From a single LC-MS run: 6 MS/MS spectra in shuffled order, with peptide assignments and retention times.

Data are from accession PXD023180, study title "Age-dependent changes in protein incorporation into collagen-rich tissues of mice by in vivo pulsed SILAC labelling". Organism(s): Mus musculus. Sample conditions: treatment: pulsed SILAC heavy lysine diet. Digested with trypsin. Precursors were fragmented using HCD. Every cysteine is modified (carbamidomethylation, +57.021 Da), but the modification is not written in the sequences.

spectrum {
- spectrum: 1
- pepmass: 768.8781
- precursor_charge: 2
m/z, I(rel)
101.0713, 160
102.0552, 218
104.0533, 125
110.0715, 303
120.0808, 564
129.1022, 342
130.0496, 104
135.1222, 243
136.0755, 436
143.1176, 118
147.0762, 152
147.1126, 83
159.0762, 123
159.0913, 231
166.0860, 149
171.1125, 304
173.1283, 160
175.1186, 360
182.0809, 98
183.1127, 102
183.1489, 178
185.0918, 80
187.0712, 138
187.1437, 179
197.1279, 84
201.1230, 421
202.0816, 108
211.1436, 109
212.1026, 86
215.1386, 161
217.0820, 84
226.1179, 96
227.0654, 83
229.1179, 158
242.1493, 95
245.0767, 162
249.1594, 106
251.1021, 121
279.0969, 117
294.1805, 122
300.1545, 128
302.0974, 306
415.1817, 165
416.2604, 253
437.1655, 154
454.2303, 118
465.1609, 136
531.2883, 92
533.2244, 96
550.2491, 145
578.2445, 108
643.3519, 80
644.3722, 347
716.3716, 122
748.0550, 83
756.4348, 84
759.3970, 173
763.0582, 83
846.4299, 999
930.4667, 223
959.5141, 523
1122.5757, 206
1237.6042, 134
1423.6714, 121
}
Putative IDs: {"IGEDYISDLDQLR": 0.99}
Peak labels:
y1 175.1186
y3 416.2604
y4 531.2883
y5 644.3722
y6 759.3970
y7 846.4299
y8 959.5141
y9 1122.5757
y10 1237.6042
y12 1423.6714
b2 171.1125
b3 300.1545
b4 415.1817
b5 578.2445
a2 143.1176
a5 550.2491
GED internal 302.0974
GEDY internal 465.1609
immonium Q 101.0713
immonium E 102.0552
immonium Y 136.0755
RT (min): 57.9

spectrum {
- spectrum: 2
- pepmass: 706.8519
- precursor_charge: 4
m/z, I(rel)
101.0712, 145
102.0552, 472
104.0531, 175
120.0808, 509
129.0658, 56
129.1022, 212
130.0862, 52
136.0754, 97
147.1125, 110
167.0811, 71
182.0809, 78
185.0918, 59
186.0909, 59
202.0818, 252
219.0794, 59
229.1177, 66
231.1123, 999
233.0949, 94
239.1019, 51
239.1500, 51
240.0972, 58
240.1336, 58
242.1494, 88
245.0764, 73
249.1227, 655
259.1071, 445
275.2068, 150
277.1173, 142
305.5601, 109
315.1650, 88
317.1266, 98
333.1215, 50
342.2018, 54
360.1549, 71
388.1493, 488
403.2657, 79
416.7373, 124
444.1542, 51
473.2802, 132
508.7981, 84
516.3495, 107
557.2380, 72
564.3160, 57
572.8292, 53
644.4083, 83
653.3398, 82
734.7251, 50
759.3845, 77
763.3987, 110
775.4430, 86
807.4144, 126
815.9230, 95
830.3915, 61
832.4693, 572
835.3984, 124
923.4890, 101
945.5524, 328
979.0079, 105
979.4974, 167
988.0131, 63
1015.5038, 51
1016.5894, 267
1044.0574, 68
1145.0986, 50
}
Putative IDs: {"EFEMSNLQSKIEDEQALGMQLQKK": 0.99}
Peak labels:
y1 147.1125
y2 275.2068
y3 403.2657
y4 516.3495
y5 644.4083
y6 775.4430
y7 832.4693
y7(2+) 416.7373
y8 945.5524
y8(2+) 473.2802
y9 1016.5894
y9(2+) 508.7981
y10(2+) 572.8292
y13(2+) 759.3845
y14(2+) 815.9230
y16(2+) 923.4890
y18(2+) 1044.0574
y20(3+) 763.3987
b2 277.1173
y1-H2O 129.1022
y1-NH3 130.0862
y10-NH3(2+) 564.3160
y14-NH3(2+) 807.4144
y17-NH3(2+) 979.0079
b2-H2O 259.1071
b3-H2O 388.1493
a1 102.0552
a2 249.1227
SN internal 202.0818
MS internal 219.0794
LQ internal 242.1494
ED internal 245.0764
SNL internal 315.1650
GMQ internal 317.1266
MSN internal 333.1215
immonium Q 101.0712
immonium M 104.0531
immonium F 120.0808
RT (min): 49.9

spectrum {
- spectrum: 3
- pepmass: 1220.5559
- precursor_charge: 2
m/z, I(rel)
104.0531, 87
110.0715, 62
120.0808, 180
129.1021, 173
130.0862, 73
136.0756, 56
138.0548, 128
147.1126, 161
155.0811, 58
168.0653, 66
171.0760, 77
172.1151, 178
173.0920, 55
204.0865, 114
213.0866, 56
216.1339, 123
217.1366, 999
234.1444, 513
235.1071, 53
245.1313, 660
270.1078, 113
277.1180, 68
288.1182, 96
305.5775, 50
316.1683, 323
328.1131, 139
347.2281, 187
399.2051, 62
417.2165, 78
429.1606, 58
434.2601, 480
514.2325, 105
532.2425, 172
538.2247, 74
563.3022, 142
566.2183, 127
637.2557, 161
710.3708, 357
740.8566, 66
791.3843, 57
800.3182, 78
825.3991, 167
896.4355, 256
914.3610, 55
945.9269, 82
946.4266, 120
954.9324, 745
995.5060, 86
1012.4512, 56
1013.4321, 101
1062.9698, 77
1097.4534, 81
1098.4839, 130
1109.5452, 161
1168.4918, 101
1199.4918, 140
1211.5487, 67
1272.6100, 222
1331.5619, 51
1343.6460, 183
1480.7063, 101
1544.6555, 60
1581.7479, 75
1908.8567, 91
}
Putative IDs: {"MIATDPDDTHAYNVADFESLSK": 0.99}
Peak labels:
y1 147.1126
y2 234.1444
y3 347.2281
y4 434.2601
y5 563.3022
y6 710.3708
y7 825.3991
y8 896.4355
y9 995.5060
y10 1109.5452
y11 1272.6100
y12 1343.6460
y13 1480.7063
y13(2+) 740.8566
y14 1581.7479
y14(2+) 791.3843
y17 1908.8567
y17(2+) 954.9324
y18(2+) 1012.4512
y19(2+) 1062.9698
y20(2+) 1098.4839
b2 245.1313
b3 316.1683
b4 417.2165
b5 532.2425
b10 1097.4534
b11 1168.4918
b12 1331.5619
b14 1544.6555
y1-H2O 129.1021
y1-NH3 130.0862
y2-H2O 216.1339
y17-H2O(2+) 945.9269
y17-NH3(2+) 946.4266
b4-H2O 399.2051
b5-H2O 514.2325
a2 217.1366
precursor-H2O(2+) 1211.5487
AT-H2O internal 155.0811
AT internal 173.0920
DP internal 213.0866
AY internal 235.1071
ATD-H2O internal 270.1078
FE internal 277.1180
ATD internal 288.1182
DPD internal 328.1131
TDPD internal 429.1606
PDDTH internal 566.2183
PDDTHA internal 637.2557
immonium M 104.0531
immonium H 110.0715
immonium F 120.0808
immonium Y 136.0756
RT (min): 50.9

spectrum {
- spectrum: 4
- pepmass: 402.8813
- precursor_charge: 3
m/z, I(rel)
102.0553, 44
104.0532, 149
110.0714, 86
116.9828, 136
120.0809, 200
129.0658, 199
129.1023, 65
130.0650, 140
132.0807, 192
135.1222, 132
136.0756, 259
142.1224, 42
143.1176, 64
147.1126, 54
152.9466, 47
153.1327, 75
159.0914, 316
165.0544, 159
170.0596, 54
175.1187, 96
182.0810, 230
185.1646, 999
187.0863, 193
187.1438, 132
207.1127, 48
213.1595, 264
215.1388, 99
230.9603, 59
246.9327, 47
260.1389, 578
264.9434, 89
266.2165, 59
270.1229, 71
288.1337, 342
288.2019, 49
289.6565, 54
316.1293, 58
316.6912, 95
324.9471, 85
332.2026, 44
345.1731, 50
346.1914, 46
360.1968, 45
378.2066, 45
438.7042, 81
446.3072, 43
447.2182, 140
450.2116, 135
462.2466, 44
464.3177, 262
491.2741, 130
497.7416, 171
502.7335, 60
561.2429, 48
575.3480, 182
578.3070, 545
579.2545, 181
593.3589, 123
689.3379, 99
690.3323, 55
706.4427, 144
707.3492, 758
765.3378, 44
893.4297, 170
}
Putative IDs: {"VLTWESGMRK": 0.99}
Peak labels:
y1 147.1126
y4 491.2741
y5 578.3070
y5(2+) 289.6565
y6 707.3492
y7 893.4297
y7(2+) 447.2182
y8(2+) 497.7416
b2 213.1595
y1-H2O 129.1023
y6-H2O 689.3379
y6-H2O(2+) 345.1731
y7-NH3(2+) 438.7042
a2 185.1646
LT-CO internal 187.1438
LT internal 215.1388
TW-CO internal 260.1389
TW-H2O internal 270.1229
TW internal 288.1337
WE internal 316.1293
immonium E 102.0553
immonium M 104.0532
immonium W 159.0914
RT (min): 33.6

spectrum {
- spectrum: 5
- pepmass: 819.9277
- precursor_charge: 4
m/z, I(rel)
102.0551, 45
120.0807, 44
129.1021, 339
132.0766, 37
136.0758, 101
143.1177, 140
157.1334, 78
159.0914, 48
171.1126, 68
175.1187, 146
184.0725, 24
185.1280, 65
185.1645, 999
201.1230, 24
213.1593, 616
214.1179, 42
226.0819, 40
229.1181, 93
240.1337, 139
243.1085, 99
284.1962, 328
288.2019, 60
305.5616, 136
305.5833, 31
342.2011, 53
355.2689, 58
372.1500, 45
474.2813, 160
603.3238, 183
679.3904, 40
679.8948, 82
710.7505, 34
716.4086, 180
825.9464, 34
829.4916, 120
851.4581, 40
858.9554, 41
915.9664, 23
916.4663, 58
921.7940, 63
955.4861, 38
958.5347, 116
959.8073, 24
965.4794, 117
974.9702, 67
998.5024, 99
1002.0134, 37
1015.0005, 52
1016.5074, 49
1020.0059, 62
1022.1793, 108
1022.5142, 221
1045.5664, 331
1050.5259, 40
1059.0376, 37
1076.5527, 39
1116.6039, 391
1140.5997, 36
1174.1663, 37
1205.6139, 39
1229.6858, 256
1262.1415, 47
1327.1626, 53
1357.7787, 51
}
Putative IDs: {"VLAVNQENEKLMEEYEKLASELLEWIR": 0.99}
Peak labels:
y1 175.1187
y2 288.2019
y3 474.2813
y4 603.3238
y5 716.4086
y6 829.4916
y7 958.5347
y8 1045.5664
y9 1116.6039
y10 1229.6858
y11 1357.7787
y11(2+) 679.3904
y16(2+) 1020.0059
y17(2+) 1076.5527
y18(2+) 1140.5997
y20(2+) 1262.1415
y23(3+) 965.4794
y24(3+) 998.5024
y25(3+) 1022.1793
b2 213.1593
b3 284.1962
a2 185.1645
AV-CO internal 143.1177
LA-CO internal 157.1334
AV internal 171.1126
LA internal 185.1280
VN internal 214.1179
NQ internal 243.1085
NQE internal 372.1500
immonium E 102.0551
immonium Y 136.0758
immonium W 159.0914
y25(3+)+i 1022.5142
RT (min): 78.4

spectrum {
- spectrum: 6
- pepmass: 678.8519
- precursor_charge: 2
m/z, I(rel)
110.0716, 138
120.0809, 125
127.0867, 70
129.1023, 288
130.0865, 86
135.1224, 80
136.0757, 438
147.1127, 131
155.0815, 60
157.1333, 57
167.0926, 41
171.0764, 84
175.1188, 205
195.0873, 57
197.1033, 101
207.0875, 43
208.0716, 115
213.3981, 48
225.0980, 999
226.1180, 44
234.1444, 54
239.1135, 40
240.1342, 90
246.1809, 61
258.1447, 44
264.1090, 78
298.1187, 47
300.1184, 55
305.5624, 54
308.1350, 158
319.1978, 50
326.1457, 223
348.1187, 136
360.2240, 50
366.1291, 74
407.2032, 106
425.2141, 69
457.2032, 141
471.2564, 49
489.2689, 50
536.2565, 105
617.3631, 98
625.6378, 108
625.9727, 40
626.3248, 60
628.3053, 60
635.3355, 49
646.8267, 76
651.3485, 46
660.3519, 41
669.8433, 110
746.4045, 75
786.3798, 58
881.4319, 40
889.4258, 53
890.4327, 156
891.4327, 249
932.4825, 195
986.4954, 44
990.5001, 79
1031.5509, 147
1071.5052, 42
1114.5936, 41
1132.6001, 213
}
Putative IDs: {"SHTVWEKENVK": 0.99}
Peak labels:
y1 147.1127
y2 246.1809
y3 360.2240
y4 489.2689
y5 617.3631
y6 746.4045
y7 932.4825
y8 1031.5509
y9 1132.6001
y10(2+) 635.3355
b2 225.0980
b3 326.1457
b4 425.2141
y1-H2O 129.1023
y1-NH3 130.0865
y4-H2O 471.2564
y9-H2O 1114.5936
y10-H2O(2+) 626.3248
b2-H2O 207.0875
b3-H2O 308.1350
b4-H2O 407.2032
a2 197.1033
precursor-H2O(2+) 669.8433
HT internal 239.1135
EK-H2O internal 240.1342
EK internal 258.1447
immonium H 110.0716
RT (min): 24.5